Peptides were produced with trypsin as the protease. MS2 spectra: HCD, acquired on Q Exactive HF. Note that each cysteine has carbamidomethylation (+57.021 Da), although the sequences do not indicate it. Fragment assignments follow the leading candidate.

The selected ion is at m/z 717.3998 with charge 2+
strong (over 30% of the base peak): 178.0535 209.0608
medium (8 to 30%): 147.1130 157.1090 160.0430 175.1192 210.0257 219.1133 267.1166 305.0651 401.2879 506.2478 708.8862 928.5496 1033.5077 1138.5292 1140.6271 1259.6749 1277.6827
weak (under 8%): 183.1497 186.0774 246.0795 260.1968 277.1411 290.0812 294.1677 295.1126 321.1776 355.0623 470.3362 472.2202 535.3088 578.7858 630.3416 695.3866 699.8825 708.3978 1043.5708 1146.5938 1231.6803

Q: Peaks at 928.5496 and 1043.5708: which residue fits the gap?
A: Gap of 115.0212 observed, consistent with residue mass 115.0269 for aspartate (D).

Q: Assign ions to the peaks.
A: y1 +R at 175.1192, y3 +LL at 401.2879, y8 at 928.5496, y9 +D at 1043.5708, y10 +P at 1140.6271, y11 +H at 1277.6827, b2 +RH at 294.1677, b4 +PD at 506.2478, b9 at 1033.5077, b10 +L at 1146.5938, b11 +L at 1259.6749, b11^2 at 630.3416, y1-18 at 157.1090, b2-17 at 277.1411, a11 at 1231.6803, parent-18^2 at 708.3978, parent-17^2 at 708.8862

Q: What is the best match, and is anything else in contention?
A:
- RHPDLSTPELLR	confident, 99%

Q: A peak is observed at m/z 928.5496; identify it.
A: m/z 928.5496 is assigned as y8, that is, the last 8 residues (LSTPELLR), charge 1+.